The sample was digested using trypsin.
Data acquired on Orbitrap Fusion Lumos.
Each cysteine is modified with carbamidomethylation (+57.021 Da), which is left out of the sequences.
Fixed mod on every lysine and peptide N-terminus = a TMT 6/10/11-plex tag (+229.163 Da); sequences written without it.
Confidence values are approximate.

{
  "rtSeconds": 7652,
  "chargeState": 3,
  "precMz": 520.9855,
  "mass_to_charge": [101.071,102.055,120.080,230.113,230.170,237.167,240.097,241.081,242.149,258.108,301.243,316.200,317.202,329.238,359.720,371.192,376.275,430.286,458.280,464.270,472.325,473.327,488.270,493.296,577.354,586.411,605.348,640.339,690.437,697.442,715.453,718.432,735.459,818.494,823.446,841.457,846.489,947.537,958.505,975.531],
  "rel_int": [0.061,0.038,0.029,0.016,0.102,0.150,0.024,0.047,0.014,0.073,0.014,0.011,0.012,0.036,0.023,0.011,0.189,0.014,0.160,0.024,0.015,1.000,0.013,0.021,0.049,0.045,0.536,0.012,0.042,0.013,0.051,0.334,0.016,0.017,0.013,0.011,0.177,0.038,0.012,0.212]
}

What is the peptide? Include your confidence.
1) VEFIQELPK (confident, 99%)

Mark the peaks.
376.275 (y1+); 473.327 (y2+); 237.167 (y2++); 586.411 (y3+); 715.453 (y4+); 329.238 (b1+); 458.280 (b2+); 605.348 (b3+); 718.432 (b4+); 846.489 (b5+); 975.531 (b6+); 697.442 (y4-H2O+); 958.505 (b6-NH3+); 301.243 (a1+); 430.286 (a2+); 577.354 (a3+); 690.437 (a4+); 818.494 (a5+); 947.537 (a6+); 230.113 (internal QE-CO); 240.097 (internal QE-H2O); 242.149 (internal IQ); 258.108 (internal QE); 371.192 (internal IQE); 101.071 (imm Q); 102.055 (imm E); 120.080 (imm F); 230.170 (tag ion)

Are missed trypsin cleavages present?
The peptide contains none.

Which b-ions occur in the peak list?
b1, b2, b3, b4, b5 and b6.

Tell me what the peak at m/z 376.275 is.
m/z 376.275 is due to y1+, that is, the last residue (K), charge 1+.